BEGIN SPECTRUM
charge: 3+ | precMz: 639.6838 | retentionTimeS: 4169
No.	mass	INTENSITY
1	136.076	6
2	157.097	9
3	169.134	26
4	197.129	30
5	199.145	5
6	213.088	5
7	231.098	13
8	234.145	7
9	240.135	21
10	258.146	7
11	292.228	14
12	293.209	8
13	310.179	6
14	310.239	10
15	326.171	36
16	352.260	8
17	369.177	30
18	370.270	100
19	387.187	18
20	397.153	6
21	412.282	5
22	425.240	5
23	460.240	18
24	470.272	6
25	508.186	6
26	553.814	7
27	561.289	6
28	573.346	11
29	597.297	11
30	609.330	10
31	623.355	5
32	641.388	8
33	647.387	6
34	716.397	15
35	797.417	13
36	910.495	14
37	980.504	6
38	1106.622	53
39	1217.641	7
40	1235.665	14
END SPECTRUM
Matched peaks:
- y2 +SK, 234.145
- y4 +PE, 460.240
- y5 +H, 597.297
- y7 +TV, 797.417
- y8 +L, 910.495
- y10 +PV, 1106.622
- y10 2+, 553.814
- y11 +E, 1235.665
- y13 2+ +PV, 716.397
- b1 +[Carbamyl]-L, 157.097
- b2 +T, 258.146
- b3 +E, 387.187
- y11-H2O 2+, 609.330
- b2-H2O, 240.135
- b3-H2O, 369.177
- internal VP-CO, 169.134
- internal VP, 197.129
- internal TE-H2O, 213.088
- internal TE, 231.098
- internal EVP, 326.171
- internal EVPV, 425.240
- internal PVLTVH, 647.387
First choice: [Carbamyl]-LTEVPVEPVLTVHPESK - very high, 99%
Monoisotopic mass: 1916.0255 Da | Error: +2.1 ppm | Matched intensity: 62% | Bonds covered: 11 of 16 | Protein: Pinin (PNN, Q9H307) | Location: 537-553 | Protein's organism: Homo sapiens | Observed mass: 1916.030 Da | Residues the ladder does not order: P5-V6, P8-V9, T11-V12, P14-E15, S16-K17

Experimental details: The sample derives from Homo sapiens. Conditions of this sample: strain: U2OS; treatment: hydroxyurea; time: 2 h; extract: His10-SUMO-2 conjugate purification (denaturing). Proteins were subjected to digestion with trypsin. The spectra were recorded with HCD fragmentation.